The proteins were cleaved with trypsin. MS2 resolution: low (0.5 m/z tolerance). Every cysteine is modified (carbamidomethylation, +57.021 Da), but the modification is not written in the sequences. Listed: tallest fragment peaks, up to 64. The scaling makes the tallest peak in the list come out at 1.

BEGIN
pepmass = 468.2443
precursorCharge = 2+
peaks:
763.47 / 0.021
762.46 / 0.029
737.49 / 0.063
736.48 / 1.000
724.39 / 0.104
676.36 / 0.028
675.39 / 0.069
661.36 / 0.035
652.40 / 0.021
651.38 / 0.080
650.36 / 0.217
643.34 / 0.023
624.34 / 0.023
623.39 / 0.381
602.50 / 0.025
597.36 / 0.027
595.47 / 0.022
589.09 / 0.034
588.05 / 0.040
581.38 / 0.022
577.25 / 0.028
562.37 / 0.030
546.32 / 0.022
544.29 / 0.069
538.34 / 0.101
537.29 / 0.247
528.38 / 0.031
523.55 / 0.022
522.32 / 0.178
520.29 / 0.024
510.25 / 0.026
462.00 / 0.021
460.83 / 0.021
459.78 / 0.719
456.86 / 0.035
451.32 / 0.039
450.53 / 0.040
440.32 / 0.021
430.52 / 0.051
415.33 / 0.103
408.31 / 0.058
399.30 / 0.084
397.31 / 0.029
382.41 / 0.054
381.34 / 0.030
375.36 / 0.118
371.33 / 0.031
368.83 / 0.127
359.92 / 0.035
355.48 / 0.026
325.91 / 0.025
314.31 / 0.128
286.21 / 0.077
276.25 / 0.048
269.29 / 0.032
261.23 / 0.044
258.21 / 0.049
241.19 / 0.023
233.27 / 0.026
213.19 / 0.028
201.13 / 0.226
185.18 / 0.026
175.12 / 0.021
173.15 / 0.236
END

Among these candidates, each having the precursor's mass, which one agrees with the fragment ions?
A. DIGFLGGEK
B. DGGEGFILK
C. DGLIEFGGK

Pick C, DGLIEFGGK.

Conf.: 99%
Ion assignments: 261.23 y3+ | 408.31 y4+ | 537.29 y5+ | 650.36 y6+ | 173.15 b2+ | 286.21 b3+ | 399.30 b4+ | 528.38 b5+ | 675.39 b6+ | 520.29 y5-NH3+ | 381.34 b4-H2O+ | 510.25 b5-H2O+ | 258.21 a3+ | 538.34 y5+ isotope | 651.38 y6+ isotope | 676.36 b6+ isotope